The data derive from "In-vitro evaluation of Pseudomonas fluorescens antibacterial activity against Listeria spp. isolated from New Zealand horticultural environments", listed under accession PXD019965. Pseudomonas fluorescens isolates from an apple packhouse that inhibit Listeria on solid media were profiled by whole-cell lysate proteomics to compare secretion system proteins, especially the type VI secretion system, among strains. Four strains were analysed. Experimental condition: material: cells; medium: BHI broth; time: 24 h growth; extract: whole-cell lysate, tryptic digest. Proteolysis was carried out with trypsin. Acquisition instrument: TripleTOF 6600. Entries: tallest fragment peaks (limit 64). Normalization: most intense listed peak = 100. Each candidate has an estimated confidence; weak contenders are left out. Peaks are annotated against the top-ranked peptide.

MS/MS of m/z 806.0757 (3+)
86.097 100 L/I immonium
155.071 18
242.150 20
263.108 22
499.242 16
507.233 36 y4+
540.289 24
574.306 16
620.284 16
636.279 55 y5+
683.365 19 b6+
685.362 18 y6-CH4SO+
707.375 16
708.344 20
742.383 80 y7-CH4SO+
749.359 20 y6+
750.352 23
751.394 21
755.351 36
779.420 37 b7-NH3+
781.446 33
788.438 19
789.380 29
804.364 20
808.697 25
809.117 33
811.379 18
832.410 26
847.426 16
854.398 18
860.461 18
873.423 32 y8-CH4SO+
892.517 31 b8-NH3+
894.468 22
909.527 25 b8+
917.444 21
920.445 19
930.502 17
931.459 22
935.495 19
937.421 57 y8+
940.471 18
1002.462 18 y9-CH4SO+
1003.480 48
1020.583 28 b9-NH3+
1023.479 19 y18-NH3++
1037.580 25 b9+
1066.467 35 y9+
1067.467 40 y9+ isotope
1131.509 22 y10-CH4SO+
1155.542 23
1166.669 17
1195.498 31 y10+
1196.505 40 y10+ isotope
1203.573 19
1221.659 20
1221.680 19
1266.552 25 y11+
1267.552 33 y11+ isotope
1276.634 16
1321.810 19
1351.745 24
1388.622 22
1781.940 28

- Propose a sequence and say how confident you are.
  QKPITDLLQLAEEMGIENM(+15.99)AR - very high